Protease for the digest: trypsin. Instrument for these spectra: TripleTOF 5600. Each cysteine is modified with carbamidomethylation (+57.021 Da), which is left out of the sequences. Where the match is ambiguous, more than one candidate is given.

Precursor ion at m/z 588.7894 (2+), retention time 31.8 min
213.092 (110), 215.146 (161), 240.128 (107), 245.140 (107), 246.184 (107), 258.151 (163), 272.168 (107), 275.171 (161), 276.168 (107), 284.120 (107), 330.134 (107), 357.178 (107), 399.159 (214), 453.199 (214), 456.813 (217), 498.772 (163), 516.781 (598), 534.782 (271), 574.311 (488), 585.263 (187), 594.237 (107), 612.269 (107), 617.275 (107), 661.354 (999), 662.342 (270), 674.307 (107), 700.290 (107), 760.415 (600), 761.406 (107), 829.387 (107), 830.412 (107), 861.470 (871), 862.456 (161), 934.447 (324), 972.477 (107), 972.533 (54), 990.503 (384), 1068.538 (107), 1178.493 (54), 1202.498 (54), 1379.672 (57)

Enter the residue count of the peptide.
Residue count: 11.

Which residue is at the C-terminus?
K = lysine.

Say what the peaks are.
275.171  y2+
574.311  y5+
661.354  y6+
760.415  y7+
861.470  y8+
990.503  y9+
674.307  b7+
585.263  b6-H2O+
357.178  int. DLQ

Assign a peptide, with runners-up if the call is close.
{"DAETVSADLQK": 0.99}

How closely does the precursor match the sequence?
Theoretical m/z 588.7908; mass error -2.3 ppm.

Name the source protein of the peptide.
ATP-dependent DNA helicase (GSONMT00012928001, A0A060XQW2), residues 335 to 345; it is shared, with other genes numbering 3.

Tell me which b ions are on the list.
b7.

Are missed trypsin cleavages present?
None were missed.